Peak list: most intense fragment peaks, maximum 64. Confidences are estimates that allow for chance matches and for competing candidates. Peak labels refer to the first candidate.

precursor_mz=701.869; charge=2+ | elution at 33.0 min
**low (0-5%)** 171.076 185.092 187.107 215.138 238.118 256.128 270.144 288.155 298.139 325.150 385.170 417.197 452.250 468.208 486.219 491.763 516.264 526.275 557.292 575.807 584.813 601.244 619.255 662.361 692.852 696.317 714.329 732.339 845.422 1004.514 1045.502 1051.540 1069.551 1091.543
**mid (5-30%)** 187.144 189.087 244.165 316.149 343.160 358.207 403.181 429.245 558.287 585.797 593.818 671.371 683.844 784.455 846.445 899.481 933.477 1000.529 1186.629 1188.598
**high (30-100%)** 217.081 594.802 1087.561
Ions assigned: 187.144 is a2 | 215.138 is b2 | 238.118 is internal PSA-H2O | 256.128 is internal PSA | 343.160 is internal PSAS | 452.250 is b5-H2O | 557.292 is b6 | 585.797 is y12-H2O^2+ | 594.802 is y12^2+ | 662.361 is y6 | 846.445 is y8 | 933.477 is y9 | 1004.514 is y10 | 1091.543 is y11 | 1188.598 is y12
ID: TLPSASPSPGYLGR
ID confidence: high, 90%
Runners-up: nothing close
Modified residues: none
Elemental formula: C62H99N17O20
Intensity explained: 36%
Cleavages seen: 6 of 13
Precursor neutral mass: 1401.723 Da
Residues whose order the peaks leave open: T1-L2, P7-S8, P9-R14

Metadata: Sample conditions: run type: standard. Fragmented using HCD. Origin: chemical peptide synthesis.